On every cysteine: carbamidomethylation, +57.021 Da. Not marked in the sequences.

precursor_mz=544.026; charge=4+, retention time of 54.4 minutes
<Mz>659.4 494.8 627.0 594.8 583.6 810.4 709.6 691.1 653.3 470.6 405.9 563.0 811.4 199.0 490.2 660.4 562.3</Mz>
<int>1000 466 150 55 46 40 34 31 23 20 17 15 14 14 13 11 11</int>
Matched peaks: 627.0: y12++, 659.4: y20+++, 691.1: y14++, 810.4: y8, 811.4: y8 M+1
Assignment: TPPPSQGKGAEGQKPGFGYGGR
Posterior probability: 90%
Modified residues: none; Formula: C95H145N29O30; Explained intensity: 63%; Cleavages seen: 4 of 21; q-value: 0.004; Protein: Myelin basic protein (MBP, A0A3Q1MAL4); Protein positions: 399-420; Species: Bos taurus

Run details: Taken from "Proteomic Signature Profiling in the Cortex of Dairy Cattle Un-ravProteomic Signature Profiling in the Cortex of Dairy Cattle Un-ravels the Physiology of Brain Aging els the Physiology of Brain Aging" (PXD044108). Sample: Bos taurus. Recorded for this sample: material: brain cortex; health: healthy; treatment: adult (7-12 years). enzyme=trypsin. The measurements used LTQ Orbitrap as the mass spectrometer and CID for fragmentation. Low-resolution MS/MS; allow 0.5 m/z on fragment masses.